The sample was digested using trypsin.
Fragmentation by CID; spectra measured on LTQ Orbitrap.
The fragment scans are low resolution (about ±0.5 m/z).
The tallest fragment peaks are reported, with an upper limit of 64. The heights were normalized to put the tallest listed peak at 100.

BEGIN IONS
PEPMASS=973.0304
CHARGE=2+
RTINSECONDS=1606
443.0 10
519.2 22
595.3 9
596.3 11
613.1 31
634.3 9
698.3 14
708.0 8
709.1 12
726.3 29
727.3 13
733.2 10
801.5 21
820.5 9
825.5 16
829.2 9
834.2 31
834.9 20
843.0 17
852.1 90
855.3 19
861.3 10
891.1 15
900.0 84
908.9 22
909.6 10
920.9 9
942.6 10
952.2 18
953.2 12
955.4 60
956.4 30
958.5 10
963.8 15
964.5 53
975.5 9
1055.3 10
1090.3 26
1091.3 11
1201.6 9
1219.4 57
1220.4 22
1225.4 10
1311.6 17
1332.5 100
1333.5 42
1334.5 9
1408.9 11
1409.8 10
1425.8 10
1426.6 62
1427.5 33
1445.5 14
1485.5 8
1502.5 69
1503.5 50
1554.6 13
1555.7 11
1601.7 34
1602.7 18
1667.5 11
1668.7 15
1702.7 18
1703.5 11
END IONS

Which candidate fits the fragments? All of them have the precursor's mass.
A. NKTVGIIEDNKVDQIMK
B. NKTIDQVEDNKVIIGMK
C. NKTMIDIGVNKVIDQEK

Which one? A, NKTVGIIEDNKVDQIMK.

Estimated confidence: firm, 99%
Interpreted peaks: {"443.0": "b4", "519.2": "y4", "596.3": "b6-NH3", "613.1": "b6", "634.3": "y5", "698.3": "a7", "726.3": "b7", "727.3": "b7 isotope", "733.2": "y6", "801.5": "y14(2+)", "852.1": "y15(2+)", "855.3": "b8", "861.3": "y7", "900.0": "b16(2+)", "963.8": "precursor-H2O(2+)", "975.5": "y8", "1090.3": "y9", "1091.3": "y9 isotope", "1219.4": "y10", "1220.4": "y10 isotope", "1311.6": "b12", "1332.5": "y11", "1333.5": "y11 isotope", "1426.6": "b13", "1427.5": "b13 isotope", "1445.5": "y12", "1502.5": "y13", "1503.5": "y13 isotope", "1554.6": "b14", "1555.7": "b14 isotope", "1601.7": "y14", "1602.7": "y14 isotope", "1702.7": "y15", "1703.5": "y15 isotope"}